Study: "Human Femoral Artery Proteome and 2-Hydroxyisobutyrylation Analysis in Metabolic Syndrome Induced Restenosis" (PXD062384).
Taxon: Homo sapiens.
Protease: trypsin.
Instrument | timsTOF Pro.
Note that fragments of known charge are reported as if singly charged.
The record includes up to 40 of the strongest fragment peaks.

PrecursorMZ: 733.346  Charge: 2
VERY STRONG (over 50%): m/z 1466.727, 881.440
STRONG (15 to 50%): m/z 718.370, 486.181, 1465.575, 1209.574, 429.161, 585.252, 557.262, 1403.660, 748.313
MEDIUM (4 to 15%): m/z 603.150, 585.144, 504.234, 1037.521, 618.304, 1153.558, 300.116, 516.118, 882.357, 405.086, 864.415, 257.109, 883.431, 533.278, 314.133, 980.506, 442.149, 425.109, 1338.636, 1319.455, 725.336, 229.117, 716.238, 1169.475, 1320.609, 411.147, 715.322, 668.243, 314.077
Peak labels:
881.440 y7
718.370 y6
486.181 b5
1209.574 y11
429.161 b4
585.252 b6
748.313 b7
504.234 y4
1037.521 y9
864.415 y7-17
257.109 b2
314.133 b3
980.506 y8
229.117 a2
1320.609 y12-18
411.147 b4-18
Putative peptide: [Delta:H(2)C(2)]-TEGDGVYTLNNEK [90%]
Modified residues: an acetaldehyde adduct on the N-terminus
Calculated mass: 1464.6733 Da
Intensity explained: 48%
Bond coverage: 7 of 12
Residues the ladder does not order: T1-E2, T8-L9, N10-K13